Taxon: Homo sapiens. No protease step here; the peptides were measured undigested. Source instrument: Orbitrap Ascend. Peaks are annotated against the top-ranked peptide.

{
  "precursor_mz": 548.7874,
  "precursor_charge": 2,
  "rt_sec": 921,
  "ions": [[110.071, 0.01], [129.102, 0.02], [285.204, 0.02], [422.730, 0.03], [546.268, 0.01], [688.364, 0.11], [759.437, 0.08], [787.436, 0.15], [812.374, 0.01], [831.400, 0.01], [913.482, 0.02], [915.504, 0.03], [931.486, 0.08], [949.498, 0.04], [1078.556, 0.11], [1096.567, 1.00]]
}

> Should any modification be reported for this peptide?
No, nothing to report.

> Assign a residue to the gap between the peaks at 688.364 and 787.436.
The gap amounts to 99.072; the matching residue is valine (V) at residue mass 99.068.

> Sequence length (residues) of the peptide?
9 amino acid residues.

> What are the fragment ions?
y5 546.268
y7 812.374
b2 285.204
b5 688.364
b6 787.436
b7++ 422.730
b8 931.486
b8-H2O 913.482
a6 759.437
precursor 1096.567
imm(H) 110.071

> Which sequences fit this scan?
  RKHEHVGSF	secure, 99%

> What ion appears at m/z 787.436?
The signal at m/z 787.436 is annotated b6: the first 6 residues (RKHEHV), charge 1+.

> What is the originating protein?
Elongin-A (ELOA, Q14241), residues 56 to 64.

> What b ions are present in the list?
b2, b5, b6, b7 and b8.

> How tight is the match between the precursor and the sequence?
By calculation the m/z is 548.7860, which means an error of +2.6 ppm.